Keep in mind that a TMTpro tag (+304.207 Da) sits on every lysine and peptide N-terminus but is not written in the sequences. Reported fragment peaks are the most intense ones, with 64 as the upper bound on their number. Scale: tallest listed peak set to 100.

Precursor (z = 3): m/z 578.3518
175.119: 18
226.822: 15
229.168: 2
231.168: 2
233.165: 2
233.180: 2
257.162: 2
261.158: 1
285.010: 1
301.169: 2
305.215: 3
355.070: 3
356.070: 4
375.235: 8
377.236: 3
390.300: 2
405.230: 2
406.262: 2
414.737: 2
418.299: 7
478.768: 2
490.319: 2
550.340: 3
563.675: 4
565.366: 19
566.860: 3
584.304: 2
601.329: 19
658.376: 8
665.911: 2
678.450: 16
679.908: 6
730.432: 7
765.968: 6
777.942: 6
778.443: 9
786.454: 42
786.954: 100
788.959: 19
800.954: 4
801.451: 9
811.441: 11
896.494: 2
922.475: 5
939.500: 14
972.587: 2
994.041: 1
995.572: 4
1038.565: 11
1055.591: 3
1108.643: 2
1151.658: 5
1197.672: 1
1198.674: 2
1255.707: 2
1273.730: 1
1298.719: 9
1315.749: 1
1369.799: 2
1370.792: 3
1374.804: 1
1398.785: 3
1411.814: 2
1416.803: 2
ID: LFIVQARPETVR, probability 99%
PTMs: only the fixed ones | Molecular formula: C73[13C]7H134N20[15N]2O20 | Share of listed intensity explained: 39% | Backbone bonds with an ion: 9 of 11 | Stretches of unproven order: A6-R7, P8-E9
Identified fragments:
175.119 → y1
257.162 → y2-NH3
301.169 → y5^2
305.215 → cleaved tag
375.235 → y3
390.300 → a1
414.737 → y7^2
418.299 → b1
478.768 → y8^2
565.366 → b2
566.860 → b7^2
584.304 → y5-NH3
601.329 → y5
658.376 → y11^2
678.450 → b3
679.908 → b9^2
730.432 → b10^2
811.441 → y7-NH3
939.500 → y8-NH3
1038.565 → y9-NH3
1055.591 → y9
1151.658 → y10-NH3
1298.719 → y11-NH3
1315.749 → y11

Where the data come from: The digesting enzyme was trypsin. The mass spectrometer used for acquisition was Orbitrap Fusion Lumos.